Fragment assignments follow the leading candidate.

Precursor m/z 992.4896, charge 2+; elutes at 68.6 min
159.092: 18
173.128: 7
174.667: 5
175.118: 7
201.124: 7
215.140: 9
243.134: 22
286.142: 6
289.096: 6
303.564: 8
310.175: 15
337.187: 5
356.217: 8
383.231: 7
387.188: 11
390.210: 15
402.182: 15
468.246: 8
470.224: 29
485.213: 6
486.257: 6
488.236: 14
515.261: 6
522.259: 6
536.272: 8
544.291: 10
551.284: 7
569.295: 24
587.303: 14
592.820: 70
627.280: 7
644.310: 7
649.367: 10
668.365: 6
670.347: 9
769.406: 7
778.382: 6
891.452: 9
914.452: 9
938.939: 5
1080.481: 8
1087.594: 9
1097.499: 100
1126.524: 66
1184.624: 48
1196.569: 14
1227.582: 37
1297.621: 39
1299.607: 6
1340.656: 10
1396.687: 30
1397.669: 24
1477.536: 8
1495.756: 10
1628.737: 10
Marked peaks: y2 (310.175) | y8 (914.452) | y10 (1126.524) | y11 (1227.582) | y12 (1340.656) | y14 (1628.737) | b2 (243.134) | b3 (356.217) | b5 (644.310) | b5-NH3 (627.280) | a2 (215.140) | int IC(+71.04)N (402.182) | int IC(+71.04)NL (515.261)
Candidate sequences: {"LEIC(+71.04)NLTPDTLTSDSYK": 0.90}
Chemical formula: C85H138N20O32S
Calculated monoisotopic mass: 1982.9507 Da
Share of listed intensity explained: 25%
Bond coverage: 7 of 16
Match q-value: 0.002
From protein: Calpain-2 catalytic subunit (CAPN2, Q27971)
Protein positions: 338-354
Organism: Bos taurus
Neutral mass: 1982.965 Da
Residues the ladder does not order: L1-E2, C4-N5, P8-D9, T10-S15, Y16-K17
Another precursor seems to contribute: KPEDWDEEM(+15.99)DGEWEPPVIQNPEYK, 3+, precursor 992.77. Ions: b4 (470.224) | y4 (536.272) | y7 (891.452) | y10 (1184.624) | b12 (1477.536)

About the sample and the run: Species: Bos taurus. Sample details: strain: German Holstein; material: kidney cortex and medulla; medium: total mixed ration, 15% crude protein. Peptides were produced with trypsin as the protease. Tandem mass spectra were obtained on Q Exactive HF.